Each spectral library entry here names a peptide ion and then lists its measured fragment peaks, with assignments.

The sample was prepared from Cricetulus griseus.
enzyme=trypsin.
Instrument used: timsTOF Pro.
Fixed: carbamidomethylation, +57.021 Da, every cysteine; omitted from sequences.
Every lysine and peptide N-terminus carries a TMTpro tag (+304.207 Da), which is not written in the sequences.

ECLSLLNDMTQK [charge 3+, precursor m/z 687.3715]
104.054	6	immonium M
110.072	16	?
116.025	8	?
119.064	7	?
125.087	6	?
136.077	26	?
160.082	7	?
169.136	7	?
173.125	10	?
183.130	12	?
187.101	8	?
197.123	9	?
211.144	8	?
230.086	9	?
230.172	10	?
239.152	20	?
251.247	81	?
255.250	95	?
257.258	100	?
259.264	90	?
263.277	99	?
265.285	96	?
283.105	9	?
287.154	6	?
303.198	10	?
317.169	11	?
341.217	8	int(LLN)
361.181	6	?
403.237	12	?
434.255	10	b1
451.316	24	y1
465.218	6	?
512.784	5	?
517.368	5	?
534.288	21	?
561.350	9	?
579.376	7	y2
594.287	17	b2
604.360	9	?
605.372	14	?
630.356	6	?
633.333	5	?
645.376	5	?
663.393	4	y3-NH3
665.389	6	?
680.422	12	y3
703.422	7	?
707.369	13	b3
720.310	6	?
741.484	6	?
765.389	5	?
776.392	39	b4-H2O
794.399	52	b4
811.471	8	y4
866.498	8	?
880.484	5	?
889.471	16	b5-H2O
907.484	14	b5
926.512	5	?
984.562	5	?
1034.501	5	?
1102.594	8	?
1249.620	11	?
1502.788	7	?
Est. probability: 0.99

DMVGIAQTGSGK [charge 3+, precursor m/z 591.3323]
138.071	2	?
141.096	6	?
144.085	4	?
153.097	2	?
157.094	2	?
159.089	3	?
185.097	1	?
212.108	2	?
223.136	2	?
227.111	4	?
230.170	2	?
239.092	2	?
251.250	62	?
255.250	78	?
259.263	75	?
261.270	75	?
265.284	100	?
277.138	2	?
279.180	10	?
283.140	1	?
285.231	7	?
305.216	2	cleaved tag
311.156	4	?
315.195	3	?
333.236	2	?
337.176	3	?
349.234	2	?
351.288	2	?
365.157	1	?
367.203	2	?
371.219	1	?
388.287	1	?
389.156	1	?
420.243	18	b1
451.321	8	y1
508.344	1	y2
523.292	4	a2
551.280	28	b2
577.358	1	y3-H2O
595.369	2	y3
601.357	1	?
622.353	7	a3
632.346	1	b3-H2O
634.386	6	y4-H2O
649.346	3	?
650.348	15	b3
652.389	8	y4
659.340	2	?
663.382	1	?
679.377	1	a4
706.367	3	?
707.370	63	b4
735.431	7	y5-H2O
753.439	6	y5
792.461	7	a5
820.454	8	b5
846.460	2	?
864.471	3	y6-NH3
891.491	3	b6
1019.525	3	?
1417.731	2	?
Est. probability: 0.99